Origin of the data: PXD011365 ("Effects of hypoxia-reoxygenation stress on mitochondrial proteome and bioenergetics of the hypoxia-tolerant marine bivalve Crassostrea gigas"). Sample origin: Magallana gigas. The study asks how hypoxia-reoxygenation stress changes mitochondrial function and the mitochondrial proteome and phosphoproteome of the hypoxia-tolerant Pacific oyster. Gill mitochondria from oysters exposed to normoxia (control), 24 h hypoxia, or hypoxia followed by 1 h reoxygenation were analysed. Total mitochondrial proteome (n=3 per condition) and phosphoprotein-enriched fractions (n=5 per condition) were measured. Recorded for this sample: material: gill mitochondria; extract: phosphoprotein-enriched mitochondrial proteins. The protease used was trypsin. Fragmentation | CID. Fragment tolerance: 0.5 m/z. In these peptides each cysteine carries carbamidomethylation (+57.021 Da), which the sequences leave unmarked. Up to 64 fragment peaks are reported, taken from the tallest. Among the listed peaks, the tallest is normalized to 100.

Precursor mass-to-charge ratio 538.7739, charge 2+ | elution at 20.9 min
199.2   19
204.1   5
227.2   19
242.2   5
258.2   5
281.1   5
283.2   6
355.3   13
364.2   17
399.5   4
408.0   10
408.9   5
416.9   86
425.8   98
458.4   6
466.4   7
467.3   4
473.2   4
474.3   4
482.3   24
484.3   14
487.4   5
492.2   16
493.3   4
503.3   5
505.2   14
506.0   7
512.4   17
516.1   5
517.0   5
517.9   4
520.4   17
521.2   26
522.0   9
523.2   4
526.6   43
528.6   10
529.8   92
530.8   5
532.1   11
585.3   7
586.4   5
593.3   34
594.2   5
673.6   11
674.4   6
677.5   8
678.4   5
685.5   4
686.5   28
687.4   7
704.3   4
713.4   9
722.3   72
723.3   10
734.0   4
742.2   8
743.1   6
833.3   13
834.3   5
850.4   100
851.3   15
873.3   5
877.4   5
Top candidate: LLQETQCGK [firm]
PTMs: only the fixed ones | Formula: C44H77N13O16S | Monoisotopic mass: 1075.5332 Da | Share of listed intensity explained: 66% | Bond coverage: 7 of 8
Interpreted peaks: a2 at 199.2; y2 at 204.1; b2 at 227.2; b3 at 355.3; y3 at 364.2; y7-H2O++ at 416.9; y7++ at 425.8; b4-H2O at 466.4; y8++ at 482.3; b4 at 484.3; y4 at 492.2; y4 isotope at 493.3; prec-H2O++ at 529.8; b5 at 585.3; y5 at 593.3; y5 isotope at 594.2; y6-H2O at 704.3; b6 at 713.4; y6 at 722.3; y6 isotope at 723.3; y7-NH3 at 833.3; y7-NH3 isotope at 834.3; y7 at 850.4; y7 isotope at 851.3